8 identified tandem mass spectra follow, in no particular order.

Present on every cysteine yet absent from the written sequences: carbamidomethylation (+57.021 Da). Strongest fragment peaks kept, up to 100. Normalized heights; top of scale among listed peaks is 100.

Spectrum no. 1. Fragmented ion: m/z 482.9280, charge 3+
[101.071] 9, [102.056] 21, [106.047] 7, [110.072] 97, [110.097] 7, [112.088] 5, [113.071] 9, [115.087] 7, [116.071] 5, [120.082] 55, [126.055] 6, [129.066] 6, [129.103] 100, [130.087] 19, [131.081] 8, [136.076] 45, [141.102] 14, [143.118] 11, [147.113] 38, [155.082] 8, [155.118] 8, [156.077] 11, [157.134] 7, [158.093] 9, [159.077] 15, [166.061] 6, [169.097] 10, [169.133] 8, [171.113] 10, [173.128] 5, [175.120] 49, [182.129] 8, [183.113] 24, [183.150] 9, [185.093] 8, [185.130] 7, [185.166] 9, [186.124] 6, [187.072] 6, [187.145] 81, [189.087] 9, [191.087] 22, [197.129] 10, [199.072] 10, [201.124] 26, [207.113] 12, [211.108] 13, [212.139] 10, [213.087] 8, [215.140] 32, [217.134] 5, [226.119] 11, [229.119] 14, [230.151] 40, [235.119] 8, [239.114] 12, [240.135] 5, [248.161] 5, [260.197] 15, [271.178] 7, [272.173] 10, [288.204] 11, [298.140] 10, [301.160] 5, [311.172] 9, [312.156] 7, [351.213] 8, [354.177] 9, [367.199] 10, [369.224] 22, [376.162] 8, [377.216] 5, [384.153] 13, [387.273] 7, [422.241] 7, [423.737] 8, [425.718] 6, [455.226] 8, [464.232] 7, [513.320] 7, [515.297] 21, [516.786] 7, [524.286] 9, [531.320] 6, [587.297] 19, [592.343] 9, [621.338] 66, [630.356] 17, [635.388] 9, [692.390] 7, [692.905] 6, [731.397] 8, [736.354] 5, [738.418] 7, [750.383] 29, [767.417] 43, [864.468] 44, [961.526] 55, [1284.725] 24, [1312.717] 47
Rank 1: ESVVAPPHGADVLR
Match confidence: 0.95
Monoisotopic mass: 1445.7627 Da
Protein: Cobyric acid synthase (cobQ, A0ABY3Z8W7)
Measured neutral mass: 1445.762 Da
Ions assigned: a1 at 102.056; imm. H at 110.072; imm. R-NH3 at 112.088; y1-NH3 at 158.093; y1 at 175.120; a2 at 189.087; b2-H2O at 199.072; y2-NH3 at 271.178; y2 at 288.204; b3-H2O at 298.140; y3 at 387.273; y8-H2O²⁺ at 423.737; b10-H2O²⁺ at 464.232; y10²⁺ at 516.786; y6 at 630.356; y7-NH3 at 750.383; y7 at 767.417; y8 at 864.468; y9 at 961.526

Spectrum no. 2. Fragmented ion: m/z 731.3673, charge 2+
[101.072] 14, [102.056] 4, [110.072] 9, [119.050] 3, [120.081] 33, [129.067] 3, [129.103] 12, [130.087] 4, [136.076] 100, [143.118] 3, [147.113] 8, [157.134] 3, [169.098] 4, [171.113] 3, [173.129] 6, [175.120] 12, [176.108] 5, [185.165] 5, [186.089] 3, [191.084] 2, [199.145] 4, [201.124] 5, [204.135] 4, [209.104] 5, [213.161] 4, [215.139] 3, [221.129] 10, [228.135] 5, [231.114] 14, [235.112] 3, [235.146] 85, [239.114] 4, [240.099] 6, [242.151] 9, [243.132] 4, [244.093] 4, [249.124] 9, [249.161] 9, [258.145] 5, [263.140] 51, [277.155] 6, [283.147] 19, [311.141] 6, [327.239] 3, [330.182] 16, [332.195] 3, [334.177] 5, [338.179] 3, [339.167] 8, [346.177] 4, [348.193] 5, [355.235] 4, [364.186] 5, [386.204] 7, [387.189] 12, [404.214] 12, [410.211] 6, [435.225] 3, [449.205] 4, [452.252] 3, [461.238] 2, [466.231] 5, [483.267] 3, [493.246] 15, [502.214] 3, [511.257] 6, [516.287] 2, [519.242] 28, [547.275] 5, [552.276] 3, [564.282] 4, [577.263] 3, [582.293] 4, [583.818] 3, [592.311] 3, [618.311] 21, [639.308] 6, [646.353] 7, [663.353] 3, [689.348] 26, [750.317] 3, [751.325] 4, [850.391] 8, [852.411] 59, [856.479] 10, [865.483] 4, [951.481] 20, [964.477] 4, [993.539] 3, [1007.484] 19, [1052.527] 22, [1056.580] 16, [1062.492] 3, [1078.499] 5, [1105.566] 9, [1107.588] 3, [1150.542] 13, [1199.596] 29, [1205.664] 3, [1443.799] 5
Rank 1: YVFTVYAVDQEK
Match confidence: 0.99
Monoisotopic mass: 1460.7187 Da
Protein: Kinase inhibitor (SRIMR7_32150, A0ABY3ZAL4)
Measured neutral mass: 1460.720 Da
Ions assigned: imm. Q at 101.072; imm. E at 102.056; imm. F at 120.081; y1-H2O at 129.103; y1-NH3 at 130.087; imm. Y at 136.076; internal-AV-CO at 143.118; y1 at 147.113; internal-AV at 171.113; internal-TV-CO at 173.129; internal-TV at 201.124; internal-FT-CO at 221.129; internal-FT-H2O at 231.114; a2 at 235.146; internal-DQ at 244.093; internal-FT at 249.124; y2-H2O at 258.145; b2 at 263.140; internal-VFT-H2O at 330.182; internal-VYA at 334.177; internal-TVY-H2O at 346.177; internal-VFT at 348.193; internal-TVY at 364.186; y3-H2O at 386.204; y3-NH3 at 387.189; y3 at 404.214; b3 at 410.211; internal-TVYA at 435.225; internal-YAVD at 449.205; b4-H2O at 493.246; y4-NH3 at 502.214; b4 at 511.257; y4 at 519.242; b5-H2O at 592.311; y5 at 618.311; y6 at 689.348; y7 at 852.411; y8 at 951.481; y9 at 1052.527; y10 at 1199.596

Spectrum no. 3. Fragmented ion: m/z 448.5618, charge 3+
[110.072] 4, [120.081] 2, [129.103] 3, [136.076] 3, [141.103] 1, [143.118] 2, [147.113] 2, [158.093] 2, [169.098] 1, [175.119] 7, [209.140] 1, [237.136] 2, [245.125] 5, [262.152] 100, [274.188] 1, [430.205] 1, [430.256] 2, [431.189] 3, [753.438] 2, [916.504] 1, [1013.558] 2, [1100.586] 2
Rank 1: QDSPYPRPEVR
Match confidence: 0.90
Monoisotopic mass: 1342.6630 Da
Protein: Transcriptional regulatory protein LiaR (liaR1, A0ABY3YTB6)
Measured neutral mass: 1342.664 Da
Ions assigned: imm. Y at 136.076; y1-NH3 at 158.093; y1 at 175.119; y2 at 274.188; y6 at 753.438; y7 at 916.504; y8 at 1013.558; y9 at 1100.586

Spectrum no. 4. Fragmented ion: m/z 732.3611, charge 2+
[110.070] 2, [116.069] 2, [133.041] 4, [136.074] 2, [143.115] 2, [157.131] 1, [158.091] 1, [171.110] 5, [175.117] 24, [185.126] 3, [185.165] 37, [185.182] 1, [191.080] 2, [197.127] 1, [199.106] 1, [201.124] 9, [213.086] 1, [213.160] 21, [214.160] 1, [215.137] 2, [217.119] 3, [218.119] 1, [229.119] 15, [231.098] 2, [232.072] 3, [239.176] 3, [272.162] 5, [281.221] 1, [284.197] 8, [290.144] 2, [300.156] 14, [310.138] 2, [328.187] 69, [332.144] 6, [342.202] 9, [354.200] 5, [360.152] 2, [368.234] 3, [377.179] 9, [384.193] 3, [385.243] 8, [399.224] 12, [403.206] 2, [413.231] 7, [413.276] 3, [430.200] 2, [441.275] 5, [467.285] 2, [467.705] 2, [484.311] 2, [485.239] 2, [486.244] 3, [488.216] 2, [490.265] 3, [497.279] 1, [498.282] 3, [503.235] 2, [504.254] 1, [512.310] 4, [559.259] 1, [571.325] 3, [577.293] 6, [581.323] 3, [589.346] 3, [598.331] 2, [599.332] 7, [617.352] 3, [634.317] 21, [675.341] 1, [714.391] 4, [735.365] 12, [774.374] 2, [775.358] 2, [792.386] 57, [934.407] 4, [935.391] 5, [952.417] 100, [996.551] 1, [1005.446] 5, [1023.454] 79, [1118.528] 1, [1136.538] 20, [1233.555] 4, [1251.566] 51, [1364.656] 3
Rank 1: VLDLACGTGSISDR
Match confidence: 0.99
Monoisotopic mass: 1462.7086 Da
Protein: C-methyltransferase CouO (couO2, A0ABY3YZ07)
Measured neutral mass: 1462.708 Da
Ions assigned: y1-NH3 at 158.091; y1 at 175.117; a2 at 185.165; internal-SI at 201.124; b2 at 213.160; internal-LD at 229.119; y2 at 290.144; internal-DLA at 300.156; b3 at 328.187; internal-LDL at 342.202; y3-NH3 at 360.152; y3 at 377.179; a4 at 413.276; b4 at 441.275; y9-H2O²⁺ at 467.705; a5 at 484.311; y4 at 490.265; b5 at 512.310; y5 at 577.293; y6 at 634.317; y7 at 735.365; y8-H2O at 774.374; y8-NH3 at 775.358; y8 at 792.386; y9-H2O at 934.407; y9-NH3 at 935.391; y9 at 952.417; y10-H2O at 1005.446; y10 at 1023.454; y11-H2O at 1118.528; y11 at 1136.538; y12-H2O at 1233.555; y12 at 1251.566; y13 at 1364.656

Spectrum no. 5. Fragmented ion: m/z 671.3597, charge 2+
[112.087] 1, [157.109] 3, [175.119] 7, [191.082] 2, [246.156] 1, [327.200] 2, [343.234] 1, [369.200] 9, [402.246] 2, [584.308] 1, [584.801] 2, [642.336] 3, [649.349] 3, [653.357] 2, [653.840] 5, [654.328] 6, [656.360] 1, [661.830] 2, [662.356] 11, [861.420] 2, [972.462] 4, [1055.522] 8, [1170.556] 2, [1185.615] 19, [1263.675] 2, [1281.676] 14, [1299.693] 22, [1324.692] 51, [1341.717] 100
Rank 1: RPARPAWTGSSR
Match confidence: 0.90
Monoisotopic mass: 1340.7062 Da
Protein: ATP-dependent zinc metalloprotease FtsH (ftsH1, A0ABY3Z1S7)
Measured neutral mass: 1340.705 Da
Ions assigned: imm. R-NH3 at 112.087; y1-H2O at 157.109; y1 at 175.119; b11²⁺ at 584.308; y11-NH3²⁺ at 584.801; parent-H2O²⁺ at 662.356; y8 at 861.420; y11 at 1185.615; parent at 1341.717

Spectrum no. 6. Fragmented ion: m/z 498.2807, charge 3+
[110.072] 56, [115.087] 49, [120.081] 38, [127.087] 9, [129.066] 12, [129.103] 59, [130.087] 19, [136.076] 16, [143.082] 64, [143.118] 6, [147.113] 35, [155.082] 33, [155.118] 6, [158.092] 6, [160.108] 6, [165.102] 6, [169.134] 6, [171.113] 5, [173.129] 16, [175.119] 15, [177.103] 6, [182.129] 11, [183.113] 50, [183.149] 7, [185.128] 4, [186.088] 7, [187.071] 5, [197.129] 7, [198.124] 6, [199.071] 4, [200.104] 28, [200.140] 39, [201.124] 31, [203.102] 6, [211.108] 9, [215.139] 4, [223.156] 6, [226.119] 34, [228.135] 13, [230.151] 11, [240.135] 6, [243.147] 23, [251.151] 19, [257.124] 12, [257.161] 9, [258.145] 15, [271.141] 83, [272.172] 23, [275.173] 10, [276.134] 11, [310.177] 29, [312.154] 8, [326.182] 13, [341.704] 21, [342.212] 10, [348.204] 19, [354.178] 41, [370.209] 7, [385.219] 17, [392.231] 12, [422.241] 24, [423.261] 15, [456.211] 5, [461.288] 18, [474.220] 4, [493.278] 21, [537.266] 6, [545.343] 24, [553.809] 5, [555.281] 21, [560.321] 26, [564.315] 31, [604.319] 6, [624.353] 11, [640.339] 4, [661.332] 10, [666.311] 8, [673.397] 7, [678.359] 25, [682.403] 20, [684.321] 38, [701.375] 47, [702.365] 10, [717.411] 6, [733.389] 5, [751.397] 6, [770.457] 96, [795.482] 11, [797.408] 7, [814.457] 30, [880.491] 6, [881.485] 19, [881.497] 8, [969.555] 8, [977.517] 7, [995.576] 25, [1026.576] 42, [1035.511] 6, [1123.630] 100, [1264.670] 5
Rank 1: AAQVPGAQPIHLYK
Match confidence: 0.99
Monoisotopic mass: 1491.8198 Da
Protein: Depupylase (dop, A0ABY3ZA86)
Measured neutral mass: 1491.820 Da
Ions assigned: imm. H at 110.072; a2 at 115.087; y1-H2O at 129.103; y1-NH3 at 130.087; imm. Y at 136.076; b2 at 143.082; y1 at 147.113; internal-PGA at 226.119; a3 at 243.147; internal-GAQ at 257.124; b3 at 271.141; y2 at 310.177; a4 at 342.212; internal-PIH at 348.204; internal-PGAQ at 354.178; b4 at 370.209; y3 at 423.261; internal-PIHL at 461.288; y10-NH3²⁺ at 553.809; y4 at 560.321; internal-PGAQPI at 564.315; internal-PIHLY at 624.353; y6 at 770.457; y7-NH3 at 881.485; y8 at 969.555; y9 at 1026.576; y10 at 1123.630

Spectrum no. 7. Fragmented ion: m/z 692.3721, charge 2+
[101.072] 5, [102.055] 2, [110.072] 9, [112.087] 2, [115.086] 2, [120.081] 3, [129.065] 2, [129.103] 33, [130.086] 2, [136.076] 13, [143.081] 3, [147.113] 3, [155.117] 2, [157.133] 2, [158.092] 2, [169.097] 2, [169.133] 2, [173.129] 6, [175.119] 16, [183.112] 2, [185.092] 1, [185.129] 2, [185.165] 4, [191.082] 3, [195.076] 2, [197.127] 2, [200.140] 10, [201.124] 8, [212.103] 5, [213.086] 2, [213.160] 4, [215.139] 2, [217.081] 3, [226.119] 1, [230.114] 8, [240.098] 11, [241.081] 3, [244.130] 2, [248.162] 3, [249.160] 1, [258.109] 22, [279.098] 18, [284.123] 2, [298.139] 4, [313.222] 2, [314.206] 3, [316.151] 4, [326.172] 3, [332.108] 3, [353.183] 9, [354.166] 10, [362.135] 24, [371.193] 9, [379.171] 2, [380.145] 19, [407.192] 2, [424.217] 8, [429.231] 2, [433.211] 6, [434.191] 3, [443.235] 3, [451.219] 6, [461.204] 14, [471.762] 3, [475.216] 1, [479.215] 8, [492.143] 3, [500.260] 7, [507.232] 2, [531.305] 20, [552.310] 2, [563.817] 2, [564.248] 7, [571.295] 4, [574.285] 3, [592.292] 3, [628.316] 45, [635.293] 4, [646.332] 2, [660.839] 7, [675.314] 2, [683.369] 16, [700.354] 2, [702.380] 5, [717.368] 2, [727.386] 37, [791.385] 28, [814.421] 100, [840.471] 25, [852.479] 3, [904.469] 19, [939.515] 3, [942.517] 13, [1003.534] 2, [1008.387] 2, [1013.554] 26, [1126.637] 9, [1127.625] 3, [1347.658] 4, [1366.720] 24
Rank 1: QEIAKPADWVAR
Match confidence: 0.99
Monoisotopic mass: 1382.7306 Da
Protein: Coenzyme F420 biosynthesis-associated protein (SRIMR7_17320, A0ABY3Z0T5)
Measured neutral mass: 1382.730 Da
Ions assigned: a1 at 101.072; imm. E at 102.055; imm. R-NH3 at 112.087; internal-IA-CO at 157.133; y1-NH3 at 158.092; internal-PA at 169.097; y1 at 175.119; internal-IA at 185.129; internal-AK at 200.140; a2 at 230.114; b2-H2O at 240.098; b2-NH3 at 241.081; b2 at 258.109; internal-PAD at 284.123; internal-IAK at 313.222; b3-H2O at 353.183; b3-NH3 at 354.166; b3 at 371.193; b4-H2O at 424.217; y8²⁺ at 471.762; y4 at 531.305; b5-H2O at 552.310; y10²⁺ at 563.817; y5-H2O at 628.316; y5 at 646.332; parent-H2O²⁺ at 683.369; y6 at 717.368; y7 at 814.421; y8 at 942.517; y9 at 1013.554; y10 at 1126.637

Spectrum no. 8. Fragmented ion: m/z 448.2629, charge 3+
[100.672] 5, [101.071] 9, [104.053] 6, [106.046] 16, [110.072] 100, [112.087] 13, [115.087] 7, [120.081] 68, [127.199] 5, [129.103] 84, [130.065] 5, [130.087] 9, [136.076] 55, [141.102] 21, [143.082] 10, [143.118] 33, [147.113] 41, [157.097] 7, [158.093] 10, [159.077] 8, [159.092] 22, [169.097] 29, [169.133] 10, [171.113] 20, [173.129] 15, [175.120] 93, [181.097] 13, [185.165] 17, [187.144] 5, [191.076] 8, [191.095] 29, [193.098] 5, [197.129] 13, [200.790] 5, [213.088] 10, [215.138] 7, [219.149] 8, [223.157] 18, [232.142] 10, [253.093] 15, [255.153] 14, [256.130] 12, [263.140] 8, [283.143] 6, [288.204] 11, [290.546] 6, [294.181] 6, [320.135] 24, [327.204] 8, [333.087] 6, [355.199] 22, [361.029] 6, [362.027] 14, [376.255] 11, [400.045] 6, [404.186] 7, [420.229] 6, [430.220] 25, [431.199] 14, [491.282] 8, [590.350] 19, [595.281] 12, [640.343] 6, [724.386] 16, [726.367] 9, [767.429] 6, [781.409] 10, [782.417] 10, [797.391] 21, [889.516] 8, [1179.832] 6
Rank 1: VPSAVWIVDTKK
Match confidence: 0.90
Monoisotopic mass: 1341.7656 Da
Protein: Small ribosomal subunit protein uS2 (rpsB, A0ABY3Z2H7)
Measured neutral mass: 1341.767 Da
Ions assigned: y1-H2O at 129.103; y1-NH3 at 130.087; y1 at 147.113; imm. W at 159.092; a2 at 169.133; b2 at 197.129; a4 at 327.204; b4 at 355.199; y3 at 376.255; y4 at 491.282; y5 at 590.350; b6 at 640.343; y7 at 889.516

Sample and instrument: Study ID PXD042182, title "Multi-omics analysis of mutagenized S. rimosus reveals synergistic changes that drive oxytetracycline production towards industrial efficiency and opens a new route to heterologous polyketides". Origin (species): Streptomyces rimosus subsp. rimosus. The protease used was trypsin. MS/MS acquired on Q Exactive HF. The peak lists were processed by MaxQuant, which moves fragments of known charge to their 1+ m/z.